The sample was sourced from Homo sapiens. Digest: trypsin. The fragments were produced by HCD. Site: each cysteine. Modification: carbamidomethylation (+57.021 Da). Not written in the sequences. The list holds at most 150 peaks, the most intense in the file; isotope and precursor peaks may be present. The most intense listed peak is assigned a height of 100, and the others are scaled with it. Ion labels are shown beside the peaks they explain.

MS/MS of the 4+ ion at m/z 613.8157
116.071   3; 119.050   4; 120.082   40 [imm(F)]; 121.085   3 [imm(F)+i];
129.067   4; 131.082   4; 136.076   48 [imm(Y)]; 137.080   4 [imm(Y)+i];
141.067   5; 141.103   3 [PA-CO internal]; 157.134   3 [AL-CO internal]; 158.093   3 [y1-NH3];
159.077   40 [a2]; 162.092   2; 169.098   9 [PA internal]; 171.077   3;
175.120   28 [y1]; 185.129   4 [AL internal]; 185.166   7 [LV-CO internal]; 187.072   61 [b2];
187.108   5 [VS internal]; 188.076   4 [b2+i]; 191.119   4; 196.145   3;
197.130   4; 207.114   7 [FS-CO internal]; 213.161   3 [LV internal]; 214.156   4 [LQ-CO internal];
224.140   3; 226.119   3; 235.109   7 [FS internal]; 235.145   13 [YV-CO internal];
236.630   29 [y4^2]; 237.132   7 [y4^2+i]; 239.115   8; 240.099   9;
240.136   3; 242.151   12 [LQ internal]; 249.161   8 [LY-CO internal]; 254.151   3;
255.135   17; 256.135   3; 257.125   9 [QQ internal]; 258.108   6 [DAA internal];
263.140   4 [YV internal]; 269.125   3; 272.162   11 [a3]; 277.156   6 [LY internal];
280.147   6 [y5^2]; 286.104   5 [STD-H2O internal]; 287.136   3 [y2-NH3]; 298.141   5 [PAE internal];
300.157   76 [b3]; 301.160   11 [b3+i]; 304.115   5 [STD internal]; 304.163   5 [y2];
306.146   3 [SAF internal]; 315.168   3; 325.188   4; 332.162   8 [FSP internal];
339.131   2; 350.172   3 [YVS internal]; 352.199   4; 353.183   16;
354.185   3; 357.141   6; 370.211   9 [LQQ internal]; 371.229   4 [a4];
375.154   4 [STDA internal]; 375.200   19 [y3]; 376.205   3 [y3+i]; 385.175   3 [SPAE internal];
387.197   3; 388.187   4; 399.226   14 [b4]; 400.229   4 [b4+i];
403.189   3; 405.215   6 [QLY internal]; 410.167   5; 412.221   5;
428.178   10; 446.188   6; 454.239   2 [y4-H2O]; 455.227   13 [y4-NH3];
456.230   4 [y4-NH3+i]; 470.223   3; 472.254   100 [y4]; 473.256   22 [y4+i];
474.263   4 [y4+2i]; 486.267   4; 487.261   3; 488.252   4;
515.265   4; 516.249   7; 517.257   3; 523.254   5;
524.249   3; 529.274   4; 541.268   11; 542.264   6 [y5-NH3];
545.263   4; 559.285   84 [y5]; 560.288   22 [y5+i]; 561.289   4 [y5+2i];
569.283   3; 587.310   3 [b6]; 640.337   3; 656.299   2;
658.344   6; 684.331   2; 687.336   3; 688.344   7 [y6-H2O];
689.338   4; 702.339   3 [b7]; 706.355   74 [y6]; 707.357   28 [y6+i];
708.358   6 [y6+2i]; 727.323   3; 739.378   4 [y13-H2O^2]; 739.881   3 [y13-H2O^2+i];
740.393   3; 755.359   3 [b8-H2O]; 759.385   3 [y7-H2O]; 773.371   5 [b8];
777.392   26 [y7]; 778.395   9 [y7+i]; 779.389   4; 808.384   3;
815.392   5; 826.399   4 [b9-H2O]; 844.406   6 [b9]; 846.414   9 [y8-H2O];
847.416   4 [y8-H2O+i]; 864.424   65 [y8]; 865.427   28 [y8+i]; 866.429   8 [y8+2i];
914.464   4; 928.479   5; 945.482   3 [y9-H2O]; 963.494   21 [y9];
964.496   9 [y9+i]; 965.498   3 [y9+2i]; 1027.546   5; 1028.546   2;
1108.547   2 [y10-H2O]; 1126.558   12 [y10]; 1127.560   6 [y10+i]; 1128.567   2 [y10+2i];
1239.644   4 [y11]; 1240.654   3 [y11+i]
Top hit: DALVSTDAALQQLYVSAFSPAER (prob. 99%)
Mods: none
Monoisotopic mass: 2451.2282 Da
Error: +2.3 ppm
Cleavages seen: 18 of 22
From protein: Archaemetzincin-1 (AMZ1, Q400G9)
Residues: 19-41
Neutral mass: 2451.234 Da